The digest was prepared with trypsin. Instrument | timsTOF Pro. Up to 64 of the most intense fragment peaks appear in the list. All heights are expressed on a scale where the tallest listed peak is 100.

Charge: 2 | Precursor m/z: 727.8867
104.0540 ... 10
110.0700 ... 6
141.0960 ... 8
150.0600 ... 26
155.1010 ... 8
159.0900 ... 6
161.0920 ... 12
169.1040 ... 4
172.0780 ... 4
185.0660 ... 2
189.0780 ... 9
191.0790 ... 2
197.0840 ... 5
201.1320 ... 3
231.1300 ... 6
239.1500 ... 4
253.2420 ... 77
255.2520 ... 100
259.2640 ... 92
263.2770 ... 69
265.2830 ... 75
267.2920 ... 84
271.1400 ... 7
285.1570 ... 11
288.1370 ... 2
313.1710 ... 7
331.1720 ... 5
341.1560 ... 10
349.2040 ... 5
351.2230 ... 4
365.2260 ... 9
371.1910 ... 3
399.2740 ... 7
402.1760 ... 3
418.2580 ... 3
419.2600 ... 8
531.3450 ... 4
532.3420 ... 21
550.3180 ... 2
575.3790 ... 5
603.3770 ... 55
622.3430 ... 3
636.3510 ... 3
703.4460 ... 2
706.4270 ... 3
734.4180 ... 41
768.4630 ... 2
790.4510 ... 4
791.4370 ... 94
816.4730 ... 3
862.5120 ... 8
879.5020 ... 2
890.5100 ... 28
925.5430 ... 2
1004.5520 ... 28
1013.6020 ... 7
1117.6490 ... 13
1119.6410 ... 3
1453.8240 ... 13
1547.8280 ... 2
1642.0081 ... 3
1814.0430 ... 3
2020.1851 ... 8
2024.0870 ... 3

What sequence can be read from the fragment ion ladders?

The precursor at m/z 727.8867, charge 2+, has a neutral mass of 1453.759 Da.

b series, reading in from the N-terminus, initial value a proton (1.007):
b1 419.2600: +418.2527 = N with the terminal +304.21
b2 532.3420: +113.0820 = L/I
b3 603.3770: +71.0350 = A
b4 734.4180: +131.0410 = M
b5 791.4370: +57.0190 = G
b6 890.5100: +99.0730 = V
b7 1004.5520: +114.0420 = N
b8 1117.6490: +113.0970 = L/I
What is left from the last b ion to MH+ less water: 319.11 = unidentified residues

Putting the steps together: (tmtpro)-NLAMGVNL[gap 319.11]. This is not a full sequence. Any L could be I.

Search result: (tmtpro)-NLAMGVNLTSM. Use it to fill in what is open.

319.11: TSM, 319.120 by calculation
Peptide mass: 1453.759 Da (calculated).

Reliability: 99%
Interpreted peaks: imm M (104.05) | y1 (150.06) | GVN internal (271.14) | MGV internal (288.14) | b1 (419.26) | b2 (532.34) | a3 (575.38) | b3 (603.38) | a4 (706.43) | b4 (734.42) | b5 (791.44) | a6 (862.51) | b6 (890.51) | b7 (1004.55) | b8 (1117.65)